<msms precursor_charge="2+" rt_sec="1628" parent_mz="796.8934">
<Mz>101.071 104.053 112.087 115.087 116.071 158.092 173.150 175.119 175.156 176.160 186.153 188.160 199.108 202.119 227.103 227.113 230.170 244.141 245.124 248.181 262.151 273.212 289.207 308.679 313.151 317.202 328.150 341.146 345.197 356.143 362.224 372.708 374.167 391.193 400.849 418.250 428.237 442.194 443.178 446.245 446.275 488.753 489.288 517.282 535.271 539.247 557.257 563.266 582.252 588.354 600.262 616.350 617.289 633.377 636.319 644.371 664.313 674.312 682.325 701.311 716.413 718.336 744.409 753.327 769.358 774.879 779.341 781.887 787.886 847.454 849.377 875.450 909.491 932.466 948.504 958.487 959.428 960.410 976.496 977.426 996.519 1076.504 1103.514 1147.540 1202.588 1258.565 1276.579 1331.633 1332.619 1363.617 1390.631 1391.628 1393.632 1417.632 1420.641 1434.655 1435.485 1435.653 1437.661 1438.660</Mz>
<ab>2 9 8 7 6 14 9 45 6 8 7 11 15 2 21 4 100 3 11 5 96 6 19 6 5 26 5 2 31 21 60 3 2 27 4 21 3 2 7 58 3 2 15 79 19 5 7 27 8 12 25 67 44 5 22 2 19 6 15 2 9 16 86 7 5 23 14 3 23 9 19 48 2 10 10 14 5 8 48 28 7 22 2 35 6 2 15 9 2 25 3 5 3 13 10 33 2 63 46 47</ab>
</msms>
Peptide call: (tmt)-SEAVQMTPEESR
Posterior probability: 0.99
Mods: a TMT 6/10/11-plex tag on the N-terminus; Mass error: +0.5 ppm; Intensity explained: 64%; Backbone bonds with an ion: 10 of 11; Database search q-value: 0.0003
Annotated peaks: immonium Q (101.071), immonium M (104.053), immonium R-NH3 (112.087), y1-NH3 (158.092), y1 (175.119), int(TP) (199.108), int(PE) (227.103), whole tag (230.170), y2-H2O (244.141), y2-NH3 (245.124), y2 (262.151), a1 (289.207), b1 (317.202), int(TPE) (328.150), int(PEE) (356.143), y3-NH3 (374.167), y3 (391.193), a2 (418.250), b2-H2O (428.237), int(PEES) (443.178), b2 (446.245), a3 (489.288), b3 (517.282), a4 (588.354), y5-NH3 (600.262), b4 (616.350), y5 (617.289), y6-NH3 (701.311), a5 (716.413), y6 (718.336), b5 (744.409), p-H2O^2 (787.886), a6 (847.454), y7 (849.377), b6 (875.450), a7 (948.504), b7-H2O (958.487), y8-H2O (959.428), y8-NH3 (960.410), b7 (976.496), y8 (977.426), y9 (1076.504), y10 (1147.540), b9 (1202.588), y11-H2O (1258.565), y11 (1276.579), b10 (1331.633)

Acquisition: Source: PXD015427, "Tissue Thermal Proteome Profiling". Origin (species): Rattus norvegicus. The peptides result from digestion with trypsin. Acquisition: HCD on Q Exactive.